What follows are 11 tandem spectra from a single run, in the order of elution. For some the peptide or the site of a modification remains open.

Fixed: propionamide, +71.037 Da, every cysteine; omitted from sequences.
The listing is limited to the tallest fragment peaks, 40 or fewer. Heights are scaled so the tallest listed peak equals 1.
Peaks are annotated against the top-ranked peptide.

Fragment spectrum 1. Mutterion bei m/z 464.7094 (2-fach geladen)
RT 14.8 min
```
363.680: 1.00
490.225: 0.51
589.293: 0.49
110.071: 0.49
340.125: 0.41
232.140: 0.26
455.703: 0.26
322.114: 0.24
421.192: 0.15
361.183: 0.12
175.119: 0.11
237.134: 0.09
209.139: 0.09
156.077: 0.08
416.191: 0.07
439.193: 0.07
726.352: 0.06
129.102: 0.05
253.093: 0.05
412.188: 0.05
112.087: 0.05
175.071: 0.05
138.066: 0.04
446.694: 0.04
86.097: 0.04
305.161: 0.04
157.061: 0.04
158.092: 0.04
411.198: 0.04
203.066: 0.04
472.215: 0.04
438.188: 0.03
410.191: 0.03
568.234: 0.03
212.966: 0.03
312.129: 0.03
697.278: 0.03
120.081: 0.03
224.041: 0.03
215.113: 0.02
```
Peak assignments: 110.071 (imm(H)), 112.087 (imm(R-NH3)), 158.092 (y1-NH3), 175.071 (a2), 175.119 (y1), 203.066 (b2), 209.139 (internal HV-CO), 215.113 (y2-NH3), 232.140 (y2), 237.134 (internal HV), 253.093 (internal DH), 312.129 (a3), 322.114 (b3-H2O), 340.125 (b3), 361.183 (y3), 363.680 (y6++), 411.198 (a4), 412.188 (y7-H2O++), 421.192 (y7++), 439.193 (b4), 455.703 (p-H2O++), 472.215 (y4-H2O), 490.225 (y4), 568.234 (b5), 589.293 (y5), 697.278 (b6), 726.352 (y6)
ID: SDHVEEGR
Confidence in the match: confident, 99%

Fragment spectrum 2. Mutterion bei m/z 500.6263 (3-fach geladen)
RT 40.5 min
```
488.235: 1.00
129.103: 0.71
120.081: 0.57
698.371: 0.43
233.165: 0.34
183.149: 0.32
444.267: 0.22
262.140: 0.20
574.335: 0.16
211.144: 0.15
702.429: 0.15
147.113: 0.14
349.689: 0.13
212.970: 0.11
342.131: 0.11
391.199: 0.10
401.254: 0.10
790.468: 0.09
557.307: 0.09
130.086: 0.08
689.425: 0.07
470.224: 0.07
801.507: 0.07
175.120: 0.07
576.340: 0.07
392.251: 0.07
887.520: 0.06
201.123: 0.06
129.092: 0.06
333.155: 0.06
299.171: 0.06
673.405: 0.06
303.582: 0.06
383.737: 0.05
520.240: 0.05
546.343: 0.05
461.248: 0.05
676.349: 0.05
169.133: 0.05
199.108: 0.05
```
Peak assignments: 120.081 (imm(F)), 129.103 (y1-H2O), 130.086 (y1-NH3), 147.113 (y1), 183.149 (internal PI-CO), 211.144 (internal PI), 262.140 (y2), 299.171 (internal NAL), 333.155 (internal FNA), 342.131 (internal PED), 349.689 (y6++), 392.251 (b7-H2O++), 401.254 (b7++), 461.248 (b4), 470.224 (y4-H2O), 488.235 (y4), 546.343 (a5), 557.307 (b5-NH3), 574.335 (b5), 698.371 (y6), 702.429 (b6), 801.507 (b7)
ID: KFNALKVPIPEDK picked at isotope +1
Confidence in the match: confident, 99%

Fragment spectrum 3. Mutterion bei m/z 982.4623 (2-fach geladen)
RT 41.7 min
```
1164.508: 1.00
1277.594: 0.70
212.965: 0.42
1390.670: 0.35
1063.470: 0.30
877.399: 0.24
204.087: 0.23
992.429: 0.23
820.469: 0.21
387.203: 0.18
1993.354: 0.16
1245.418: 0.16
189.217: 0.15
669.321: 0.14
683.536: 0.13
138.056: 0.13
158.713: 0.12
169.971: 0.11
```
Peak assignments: 387.203 (y3), 669.321 (b7-H2O), 877.399 (y9), 992.429 (y10), 1063.470 (y11), 1164.508 (y12), 1277.594 (y13), 1390.670 (y14)
ID: TADGTQLLTADSTGGSTPDR
Confidence in the match: fairly confident, 90%

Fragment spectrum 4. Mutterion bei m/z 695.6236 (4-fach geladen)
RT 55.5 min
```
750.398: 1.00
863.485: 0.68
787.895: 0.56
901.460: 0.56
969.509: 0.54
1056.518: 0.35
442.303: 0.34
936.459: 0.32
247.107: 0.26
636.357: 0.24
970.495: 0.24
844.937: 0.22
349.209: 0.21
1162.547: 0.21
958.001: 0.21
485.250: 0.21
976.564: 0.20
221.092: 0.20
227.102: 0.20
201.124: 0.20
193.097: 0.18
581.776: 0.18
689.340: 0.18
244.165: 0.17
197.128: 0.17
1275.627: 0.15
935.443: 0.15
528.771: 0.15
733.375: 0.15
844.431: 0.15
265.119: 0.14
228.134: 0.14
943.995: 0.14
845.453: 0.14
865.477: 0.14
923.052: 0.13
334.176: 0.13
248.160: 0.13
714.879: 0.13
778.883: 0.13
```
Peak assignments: 197.128 (internal PV), 201.124 (internal IS), 228.134 (internal LN), 248.160 (y2), 349.209 (y3), 442.303 (b4), 636.357 (y6), 733.375 (y7-NH3), 750.398 (y7), 778.883 (b14-H2O++), 787.895 (b14++), 844.431 (b15++), 844.937 (b15++ 13C), 863.485 (y8), 901.460 (b16++), 958.001 (b17++), 976.564 (y9)
ID: KISIPVDTSNRDTM[Oxidation]LNIINSSITTK picked at isotope +2
Confidence in the match: fairly confident, 90%

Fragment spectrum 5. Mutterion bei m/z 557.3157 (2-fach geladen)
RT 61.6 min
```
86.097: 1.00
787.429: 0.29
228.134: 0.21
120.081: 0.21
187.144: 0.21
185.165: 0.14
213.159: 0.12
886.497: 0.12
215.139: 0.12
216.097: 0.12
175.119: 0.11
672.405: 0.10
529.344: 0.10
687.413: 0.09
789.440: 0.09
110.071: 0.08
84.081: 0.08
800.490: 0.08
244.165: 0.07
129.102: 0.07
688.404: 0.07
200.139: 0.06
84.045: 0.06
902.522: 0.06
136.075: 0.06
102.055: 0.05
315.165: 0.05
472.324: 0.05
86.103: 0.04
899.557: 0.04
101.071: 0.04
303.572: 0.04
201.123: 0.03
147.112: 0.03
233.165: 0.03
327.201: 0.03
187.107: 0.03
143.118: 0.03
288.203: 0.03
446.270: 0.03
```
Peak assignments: 86.097 (imm(L/I)), 175.119 (y1), 185.165 (internal IV-CO), 200.139 (a3), 213.159 (internal IV), 228.134 (b3), 288.203 (y2), 327.201 (b4), 472.324 (y4), 529.344 (y5), 672.405 (y6), 787.429 (y7), 886.497 (y8)
ID: GGIVDE[Methyl]GALLR
Confidence in the match: fairly confident, 90%

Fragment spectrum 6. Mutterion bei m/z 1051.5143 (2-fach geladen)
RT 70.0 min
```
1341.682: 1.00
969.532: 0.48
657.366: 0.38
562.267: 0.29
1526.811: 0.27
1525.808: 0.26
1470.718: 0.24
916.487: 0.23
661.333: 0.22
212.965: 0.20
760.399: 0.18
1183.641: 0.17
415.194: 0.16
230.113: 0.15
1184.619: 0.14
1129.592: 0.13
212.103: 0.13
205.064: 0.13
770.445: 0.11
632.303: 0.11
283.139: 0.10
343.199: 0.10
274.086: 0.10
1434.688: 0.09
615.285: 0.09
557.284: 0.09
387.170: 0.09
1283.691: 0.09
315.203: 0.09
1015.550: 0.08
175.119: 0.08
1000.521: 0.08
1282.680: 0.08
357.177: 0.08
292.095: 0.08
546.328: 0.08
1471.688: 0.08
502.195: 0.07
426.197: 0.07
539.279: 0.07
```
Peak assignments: 205.064 (b2), 274.086 (b3-H2O), 292.095 (b3), 357.177 (internal NLE), 387.170 (b4-H2O), 415.194 (y4), 426.197 (internal PDNV), 502.195 (b5-NH3), 562.267 (y5), 615.285 (b6-NH3), 632.303 (b6), 661.333 (y6), 760.399 (y7), 916.487 (y9), 1015.550 (y10), 1129.592 (y11), 1341.682 (y13), 1470.718 (y14)
ID: GM[Oxidation]SLNLEPDNVGVVVFGND[Dehydrated]K
Confidence in the match: fairly confident, 85%
Other candidates: something else (doubtful, 15%)

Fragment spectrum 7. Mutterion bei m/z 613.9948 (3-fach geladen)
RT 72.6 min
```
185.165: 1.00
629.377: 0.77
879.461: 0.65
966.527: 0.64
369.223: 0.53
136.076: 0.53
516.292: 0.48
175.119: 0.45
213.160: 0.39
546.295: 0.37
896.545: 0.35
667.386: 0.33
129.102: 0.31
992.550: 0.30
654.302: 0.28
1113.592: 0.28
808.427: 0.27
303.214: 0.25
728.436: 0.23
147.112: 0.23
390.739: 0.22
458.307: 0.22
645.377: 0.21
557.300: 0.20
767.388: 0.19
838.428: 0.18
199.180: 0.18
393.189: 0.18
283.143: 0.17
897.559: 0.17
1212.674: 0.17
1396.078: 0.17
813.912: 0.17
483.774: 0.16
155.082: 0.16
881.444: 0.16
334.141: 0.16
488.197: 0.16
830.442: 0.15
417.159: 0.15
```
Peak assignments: 129.102 (y1-H2O), 136.076 (imm(Y)), 147.112 (y1), 185.165 (a2), 213.160 (b2), 303.214 (y2), 334.141 (internal DAF), 417.159 (internal SDVD), 546.295 (y5), 645.377 (y6), 808.427 (y7), 813.912 (y15++), 838.428 (b16-NH3++), 879.461 (y8), 992.550 (y9)
ID: VLSDVDAFIAYVGADRK picked at isotope +1
Confidence in the match: confident, 99%

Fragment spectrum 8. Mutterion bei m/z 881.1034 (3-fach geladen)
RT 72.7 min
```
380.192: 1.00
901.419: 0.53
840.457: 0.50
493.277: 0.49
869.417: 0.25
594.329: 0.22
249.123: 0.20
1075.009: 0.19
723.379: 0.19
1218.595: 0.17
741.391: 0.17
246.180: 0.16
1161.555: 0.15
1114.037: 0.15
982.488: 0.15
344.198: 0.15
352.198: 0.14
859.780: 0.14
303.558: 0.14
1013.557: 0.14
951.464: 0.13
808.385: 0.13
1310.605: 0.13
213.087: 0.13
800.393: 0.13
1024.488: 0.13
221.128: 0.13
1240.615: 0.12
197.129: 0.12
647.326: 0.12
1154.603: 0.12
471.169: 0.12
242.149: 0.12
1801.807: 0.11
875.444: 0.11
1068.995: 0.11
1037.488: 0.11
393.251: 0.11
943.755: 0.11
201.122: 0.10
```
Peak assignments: 197.129 (y3++), 213.087 (internal PD), 221.128 (internal TF-CO), 246.180 (y2), 249.123 (internal TF), 344.198 (internal FVP), 352.198 (a3), 380.192 (b3), 393.251 (y3), 471.169 (internal PDEE), 493.277 (b4), 594.329 (b5), 723.379 (b6-H2O), 741.391 (b6), 800.393 (y21+++), 840.457 (b7), 869.417 (y16-CH4SO++), 875.444 (p-NH3+++), 901.419 (y16++), 1024.488 (y18++), 1075.009 (y19++), 1161.555 (y10), 1218.595 (y11), 1310.605 (b11), 1801.807 (y16)
ID: [Formyl]-TIHLTFVPDEEIGGHQGM[Oxidation]ELFVK
Confidence in the match: tentative, 40%
Other candidates: something else (tentative, 60%)

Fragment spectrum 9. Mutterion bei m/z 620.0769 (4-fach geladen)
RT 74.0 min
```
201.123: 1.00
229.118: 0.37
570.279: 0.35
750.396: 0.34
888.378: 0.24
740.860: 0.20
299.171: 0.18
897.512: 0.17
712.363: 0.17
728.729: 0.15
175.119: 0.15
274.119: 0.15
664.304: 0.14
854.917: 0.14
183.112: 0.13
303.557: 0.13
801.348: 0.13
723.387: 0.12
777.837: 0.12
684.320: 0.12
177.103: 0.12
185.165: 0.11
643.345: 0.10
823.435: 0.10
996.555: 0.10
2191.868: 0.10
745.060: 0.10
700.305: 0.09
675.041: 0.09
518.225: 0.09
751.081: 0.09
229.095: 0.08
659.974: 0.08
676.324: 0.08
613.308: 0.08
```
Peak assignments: 175.119 (y1), 201.123 (a2), 229.118 (b2), 299.171 (internal LNA), 570.279 (y9++), 664.304 (y5), 684.320 (y11++), 712.363 (y18+++), 740.860 (y12++), 854.917 (y14++), 897.512 (b8), 996.555 (b9)
ID: DLLNALKEVINNPSYKENVM[Oxidation]R picked at isotope +1
Confidence in the match: fairly confident, 90%

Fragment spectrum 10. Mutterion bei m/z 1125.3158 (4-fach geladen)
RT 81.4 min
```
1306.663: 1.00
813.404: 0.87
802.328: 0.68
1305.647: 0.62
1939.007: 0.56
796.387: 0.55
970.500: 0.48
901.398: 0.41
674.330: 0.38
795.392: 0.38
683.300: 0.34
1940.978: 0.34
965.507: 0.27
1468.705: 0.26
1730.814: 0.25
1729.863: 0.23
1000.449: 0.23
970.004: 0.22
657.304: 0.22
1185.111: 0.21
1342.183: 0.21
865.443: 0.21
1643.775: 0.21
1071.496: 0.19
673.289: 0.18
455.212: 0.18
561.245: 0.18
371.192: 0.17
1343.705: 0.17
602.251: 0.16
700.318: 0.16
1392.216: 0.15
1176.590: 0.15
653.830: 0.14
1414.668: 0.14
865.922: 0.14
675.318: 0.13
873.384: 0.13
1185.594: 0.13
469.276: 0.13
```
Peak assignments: 371.192 (b3), 455.212 (internal PELD), 469.276 (y4), 561.245 (internal PFMAN), 602.251 (internal PELDM[Oxidation]), 674.330 (internal PFMANI), 683.300 (b6-NH3), 700.318 (b6), 795.392 (b7-H2O), 796.387 (b7-NH3), 813.404 (b7), 965.507 (y9), 970.004 (y17++), 970.500 (y17++ 13C), 1305.647 (y12), 1306.663 (y23++), 1342.183 (y24++), 1414.668 (b12), 1468.705 (y13), 1939.007 (y17)
ID: QLESNQIPELDM[Oxidation]AEVVAPFMANIPFLLYPQDGSHSKPQPK picked at isotope +3
Confidence in the match: fairly confident, 85%
Other candidates: something else (doubtful, 15%)

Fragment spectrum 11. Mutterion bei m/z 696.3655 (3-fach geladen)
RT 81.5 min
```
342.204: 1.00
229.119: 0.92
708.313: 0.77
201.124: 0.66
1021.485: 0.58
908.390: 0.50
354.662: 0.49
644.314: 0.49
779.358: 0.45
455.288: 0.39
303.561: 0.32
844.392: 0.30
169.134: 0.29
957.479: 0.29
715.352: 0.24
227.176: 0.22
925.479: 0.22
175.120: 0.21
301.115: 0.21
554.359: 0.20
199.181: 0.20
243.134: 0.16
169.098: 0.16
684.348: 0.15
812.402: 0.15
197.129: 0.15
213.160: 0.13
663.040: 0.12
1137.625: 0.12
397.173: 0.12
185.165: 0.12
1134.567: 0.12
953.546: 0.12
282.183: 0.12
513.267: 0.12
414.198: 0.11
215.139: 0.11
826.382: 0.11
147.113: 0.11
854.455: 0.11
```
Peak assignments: 169.098 (internal AP), 175.120 (y1), 185.165 (internal IV-CO), 199.181 (internal IL-CO), 201.124 (a2), 213.160 (internal IV), 215.139 (internal EI-CO), 227.176 (internal IL), 229.119 (b2), 243.134 (internal EI), 301.115 (internal GNE), 342.204 (b3), 354.662 (y5++), 414.198 (internal GNEI), 455.288 (b4), 554.359 (b5), 644.314 (y5-CH4SO), 708.313 (y5), 715.352 (y6-CH4SO), 779.358 (y6), 908.390 (y7), 953.546 (b9), 957.479 (y8-CH4SO), 1021.485 (y8), 1134.567 (y9)
ID: DILIVVGNEIIEAPM[Oxidation]AW[Dioxidation]R
Confidence in the match: fairly confident, 85%
Other candidates: something else (doubtful, 15%)

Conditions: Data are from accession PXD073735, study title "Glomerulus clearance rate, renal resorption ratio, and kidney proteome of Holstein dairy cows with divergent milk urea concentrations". Species sampled: Bos taurus. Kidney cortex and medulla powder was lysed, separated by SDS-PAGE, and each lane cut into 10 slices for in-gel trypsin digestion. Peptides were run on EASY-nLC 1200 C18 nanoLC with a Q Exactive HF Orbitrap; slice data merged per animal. Recorded for this sample: strain: German Holstein; material: kidney cortex and medulla; medium: total mixed ration, 15% crude protein. The peptides result from digestion with trypsin. Spectrometer: Q Exactive HF.